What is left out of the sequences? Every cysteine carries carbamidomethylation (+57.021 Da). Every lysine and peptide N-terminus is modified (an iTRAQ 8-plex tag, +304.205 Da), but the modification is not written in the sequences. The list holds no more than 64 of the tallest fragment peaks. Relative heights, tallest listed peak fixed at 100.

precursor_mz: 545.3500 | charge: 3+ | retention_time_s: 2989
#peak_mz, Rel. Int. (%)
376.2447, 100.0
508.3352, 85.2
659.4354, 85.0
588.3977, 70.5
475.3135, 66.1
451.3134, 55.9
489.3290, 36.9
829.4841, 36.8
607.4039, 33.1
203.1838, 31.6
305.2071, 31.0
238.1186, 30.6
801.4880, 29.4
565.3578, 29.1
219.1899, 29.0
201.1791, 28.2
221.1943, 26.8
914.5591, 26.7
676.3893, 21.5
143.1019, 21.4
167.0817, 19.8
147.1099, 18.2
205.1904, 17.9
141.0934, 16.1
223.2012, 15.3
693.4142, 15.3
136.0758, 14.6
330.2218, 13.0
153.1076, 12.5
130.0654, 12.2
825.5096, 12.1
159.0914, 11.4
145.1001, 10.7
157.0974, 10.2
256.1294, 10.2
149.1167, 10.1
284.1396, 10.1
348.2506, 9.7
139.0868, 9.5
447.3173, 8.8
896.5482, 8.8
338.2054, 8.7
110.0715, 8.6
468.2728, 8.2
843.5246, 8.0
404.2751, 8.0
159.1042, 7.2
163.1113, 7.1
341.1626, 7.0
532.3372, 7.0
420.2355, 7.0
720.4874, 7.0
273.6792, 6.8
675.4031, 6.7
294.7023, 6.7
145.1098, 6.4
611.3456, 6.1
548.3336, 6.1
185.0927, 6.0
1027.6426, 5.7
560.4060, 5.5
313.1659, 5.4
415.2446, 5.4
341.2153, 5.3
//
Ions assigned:
376.24 → b1
508.34 → y2
659.44 → b4
588.40 → b3
475.31 → b2
451.31 → y1
607.40 → y3
238.12 → internal-APS-H2O
914.56 → b7
167.08 → internal-PS-H2O
825.51 → b6-H2O
157.10 → internal-VG
256.13 → internal-APS
348.25 → a1
447.32 → a2
896.55 → b7-H2O
843.52 → b6
720.49 → y4
185.09 → internal-PS
1027.64 → b8
560.41 → a3
341.22 → internal-ALVG
What it could be: {"AVIAPSALVGK": "near certain, 99%"}
Modified residues: only the fixed ones
Precursor error: -6.5 ppm
Bond coverage: 9 of 10
From protein: NADH dehydrogenase [ubiquinone] 1 beta subcomplex subunit 11, mitochondrial (NDUFB11, A0A8D0MYP2)
Order not shown by the fragments: P5-S6

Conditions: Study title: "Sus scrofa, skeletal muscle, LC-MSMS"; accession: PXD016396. The analysed material came from Sus scrofa domesticus. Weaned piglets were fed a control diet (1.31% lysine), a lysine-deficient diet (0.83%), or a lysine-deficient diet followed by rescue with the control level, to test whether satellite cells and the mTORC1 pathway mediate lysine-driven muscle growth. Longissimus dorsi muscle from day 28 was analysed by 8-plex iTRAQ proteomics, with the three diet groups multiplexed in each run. Experimental condition: run type: fraction series; strain: Duroc x Landrace x Large White crossbred; material: longissimus dorsi skeletal muscle; multiplexed diets: control (1.31% lysine), lysine deficiency (0.83% lysine), lysine rescue, pooled reference; fraction: 8. Digested with trypsin. Acquisition details: instrument Orbitrap Fusion, fragmentation HCD.